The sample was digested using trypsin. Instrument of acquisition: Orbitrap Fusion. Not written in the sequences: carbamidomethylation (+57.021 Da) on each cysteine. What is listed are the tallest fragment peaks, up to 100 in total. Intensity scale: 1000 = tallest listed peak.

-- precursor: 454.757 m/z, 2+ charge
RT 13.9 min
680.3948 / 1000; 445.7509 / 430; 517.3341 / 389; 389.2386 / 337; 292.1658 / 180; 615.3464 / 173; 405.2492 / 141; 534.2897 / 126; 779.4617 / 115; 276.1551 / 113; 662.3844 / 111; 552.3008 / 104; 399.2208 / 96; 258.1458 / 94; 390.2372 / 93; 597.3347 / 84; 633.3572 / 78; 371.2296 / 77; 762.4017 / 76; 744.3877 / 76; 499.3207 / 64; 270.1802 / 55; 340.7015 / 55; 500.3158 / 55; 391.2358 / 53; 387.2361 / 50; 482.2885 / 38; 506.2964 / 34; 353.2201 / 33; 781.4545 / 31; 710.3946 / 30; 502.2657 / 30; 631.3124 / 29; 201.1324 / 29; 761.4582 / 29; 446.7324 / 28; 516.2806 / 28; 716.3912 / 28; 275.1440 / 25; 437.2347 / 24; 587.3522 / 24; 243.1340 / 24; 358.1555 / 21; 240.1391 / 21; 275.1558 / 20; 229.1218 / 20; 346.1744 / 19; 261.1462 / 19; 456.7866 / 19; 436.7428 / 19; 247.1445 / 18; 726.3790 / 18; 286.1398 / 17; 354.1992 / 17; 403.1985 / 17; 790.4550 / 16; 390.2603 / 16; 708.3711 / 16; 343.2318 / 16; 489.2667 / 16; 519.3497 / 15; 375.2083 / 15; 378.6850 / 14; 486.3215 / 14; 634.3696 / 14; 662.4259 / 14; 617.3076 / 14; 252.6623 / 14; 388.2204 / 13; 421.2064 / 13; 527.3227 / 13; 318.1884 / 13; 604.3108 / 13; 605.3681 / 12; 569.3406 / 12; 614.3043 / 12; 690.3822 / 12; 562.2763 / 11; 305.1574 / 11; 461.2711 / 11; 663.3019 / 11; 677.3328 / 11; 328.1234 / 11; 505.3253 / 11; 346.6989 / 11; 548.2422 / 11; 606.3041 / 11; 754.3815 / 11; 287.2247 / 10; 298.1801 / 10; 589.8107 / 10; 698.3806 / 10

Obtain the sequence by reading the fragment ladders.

Precursor at m/z 454.757 and 2+, hence neutral mass 907.499 Da.

y ions, from the C-terminus, starting at water plus a proton (19.018):
y2 276.1551: +257.1373 = possibly E + K, or R + T (order not shown)
y3 389.2386: +113.0835 = L/I
y4 517.3341: +128.0955 = K
y5 680.3948: +163.0607 = Y
y6 779.4617: +99.0669 = V
Going from the last y ion to the whole peptide (MH+): 129.05 = E

b-ion series, N-terminus onward, starting at 1.007 (a proton):
b2 229.1218: +228.1145 = possibly D + L/I, or E + V (order not shown)
b? 633.3572: +404.2354 = an unassigned stretch
b? 762.4017: +129.0445 = E
Last b ion to whole peptide (MH+, less water): 128.09 = K

The matching peptide is EVYKLEK; 907.501 Da is its calculated mass. The masses do not tell L from I, so that choice is not read from the ladders.

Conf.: 99%
Peak labels: {"229.12": "b2", "243.13": "LE internal", "258.15": "y2-H2O", "276.16": "y2", "292.17": "YK internal", "340.70": "y5++", "371.23": "y3-H2O", "389.24": "y3", "390.24": "y6++", "391.24": "VYK internal", "405.25": "YKL internal", "445.75": "p-H2O++", "499.32": "y4-H2O", "502.27": "b4-H2O", "517.33": "y4", "534.29": "YKLE internal", "605.37": "a5", "615.35": "b5-H2O", "633.36": "b5", "662.38": "y5-H2O", "680.39": "y5", "744.39": "b6-H2O", "761.46": "y6-H2O", "762.40": "b6", "779.46": "y6"}